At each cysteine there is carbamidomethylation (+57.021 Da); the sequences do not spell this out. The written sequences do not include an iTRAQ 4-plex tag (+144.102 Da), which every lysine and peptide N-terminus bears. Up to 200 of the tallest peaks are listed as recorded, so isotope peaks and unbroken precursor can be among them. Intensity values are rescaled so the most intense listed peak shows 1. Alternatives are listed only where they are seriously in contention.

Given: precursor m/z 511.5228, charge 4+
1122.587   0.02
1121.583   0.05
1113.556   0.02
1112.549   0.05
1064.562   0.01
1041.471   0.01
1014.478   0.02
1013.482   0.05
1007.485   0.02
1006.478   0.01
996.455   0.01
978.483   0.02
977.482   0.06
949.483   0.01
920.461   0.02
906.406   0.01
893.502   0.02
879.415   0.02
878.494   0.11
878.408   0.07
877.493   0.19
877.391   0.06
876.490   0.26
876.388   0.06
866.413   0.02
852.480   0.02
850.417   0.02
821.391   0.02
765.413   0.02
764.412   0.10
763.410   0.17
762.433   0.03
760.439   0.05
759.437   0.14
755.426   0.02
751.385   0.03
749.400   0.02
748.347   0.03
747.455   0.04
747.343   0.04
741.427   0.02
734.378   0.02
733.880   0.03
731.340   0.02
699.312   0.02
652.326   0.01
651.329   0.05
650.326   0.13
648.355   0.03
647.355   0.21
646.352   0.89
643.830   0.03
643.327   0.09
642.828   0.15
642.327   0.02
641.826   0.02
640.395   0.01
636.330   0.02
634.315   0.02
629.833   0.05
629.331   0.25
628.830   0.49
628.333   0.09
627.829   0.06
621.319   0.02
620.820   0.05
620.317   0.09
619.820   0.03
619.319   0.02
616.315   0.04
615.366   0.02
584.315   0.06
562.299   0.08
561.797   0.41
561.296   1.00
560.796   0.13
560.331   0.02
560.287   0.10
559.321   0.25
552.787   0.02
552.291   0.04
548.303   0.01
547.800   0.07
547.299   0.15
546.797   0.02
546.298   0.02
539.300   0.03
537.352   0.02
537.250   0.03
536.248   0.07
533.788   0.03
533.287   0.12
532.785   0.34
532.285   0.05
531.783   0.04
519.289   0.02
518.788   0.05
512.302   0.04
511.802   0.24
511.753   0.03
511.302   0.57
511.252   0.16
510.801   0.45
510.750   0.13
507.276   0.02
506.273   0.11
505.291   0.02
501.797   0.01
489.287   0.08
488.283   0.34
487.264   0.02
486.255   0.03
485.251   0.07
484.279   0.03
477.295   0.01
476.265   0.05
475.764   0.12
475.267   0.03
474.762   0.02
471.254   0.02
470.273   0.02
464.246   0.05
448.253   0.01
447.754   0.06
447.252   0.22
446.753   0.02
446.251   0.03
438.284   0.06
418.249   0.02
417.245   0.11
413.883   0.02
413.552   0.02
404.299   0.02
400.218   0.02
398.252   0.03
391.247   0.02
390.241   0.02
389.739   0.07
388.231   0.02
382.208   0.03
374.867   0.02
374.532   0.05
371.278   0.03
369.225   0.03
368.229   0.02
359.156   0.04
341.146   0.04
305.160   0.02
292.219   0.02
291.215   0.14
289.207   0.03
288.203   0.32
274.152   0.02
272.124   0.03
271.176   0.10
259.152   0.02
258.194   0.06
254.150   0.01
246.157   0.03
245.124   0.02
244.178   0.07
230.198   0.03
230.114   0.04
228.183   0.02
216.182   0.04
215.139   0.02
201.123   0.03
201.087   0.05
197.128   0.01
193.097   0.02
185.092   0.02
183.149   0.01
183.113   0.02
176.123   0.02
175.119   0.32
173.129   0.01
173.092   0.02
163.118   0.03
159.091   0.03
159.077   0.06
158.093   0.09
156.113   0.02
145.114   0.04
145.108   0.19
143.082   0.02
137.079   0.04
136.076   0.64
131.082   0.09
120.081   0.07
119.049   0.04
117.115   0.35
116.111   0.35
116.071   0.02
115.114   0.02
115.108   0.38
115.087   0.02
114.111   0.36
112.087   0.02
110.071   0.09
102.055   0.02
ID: VFDKDGNGYISAAELR
Confidence: 0.99
Lower-ranked matches: nothing close
Modifications: only the fixed ones; Monoisotopic mass: 2042.0676 Da; Bond coverage: 14 of 15; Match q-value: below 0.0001; Observed mass: 2042.062 Da
Peak labels: 102.055 Imm-E, 112.087 Imm-R-17, 114.111 reporter, 115.087 int AA-28, 115.108 reporter, 115.114 reporter, 116.111 reporter, 117.115 reporter, 120.081 Imm-F, 131.082 int SA-28, 136.076 Imm-Y, 137.079 Imm-Y M+1, 143.082 int AA, 145.108 cleaved tag, 158.093 y1-17, 159.077 int SA, 173.092 int AE-28, 173.129 int IS-28, 175.119 y1, 176.123 y1 M+1, 183.113 int IS-18, 201.087 int AE, 201.123 int IS, 216.182 a1, 230.114 int SAA, 244.178 b1, 271.176 y2-17, 272.124 int AAE, 288.203 y2, 289.207 y2 M+1, 359.156 int SAAE, 388.231 int DK, 389.739 b4^2+, 390.241 b4^2+ M+1, 400.218 y3-17, 417.245 y3, 418.249 y3 M+1, 447.252 b5^2+, 447.754 b5^2+ M+1, 448.253 b5^2+ M+2, 470.273 y4-18, 471.254 y4-17, 475.764 b6^2+, 476.265 b6^2+ M+1, 488.283 y4, 489.287 y4 M+1, 506.273 b3, 507.276 b3 M+1, 532.785 b7^2+, 533.287 b7^2+ M+1, 533.788 b7^2+ M+2, 552.291 b8-18^2+, 559.321 y5, 561.296 b8^2+, 561.797 b8^2+ M+1, 562.299 b8^2+ M+2, 634.315 b9-17^2+, 642.828 b9^2+, 643.327 b9^2+ M+1, 643.830 b9^2+ M+2, 646.352 y6, 647.355 y6 M+1, 648.355 y6 M+2, 650.326 int FDKD, 651.329 int FDKD M+1, 733.880 b11-18^2+, 734.378 b11-18^2+ M+1, 741.427 y7-18, 759.437 y7, 760.439 y7 M+1, 893.502 b5, 1064.562 b7, 1121.583 b8, 1122.587 b8 M+1

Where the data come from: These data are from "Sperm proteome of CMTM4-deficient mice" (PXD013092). Species sampled: Mus musculus. Sample conditions: material: sperm; itraq mix: Cmtm4 knockout and wild type. For digestion, trypsin was used. Recorded on Q Exactive.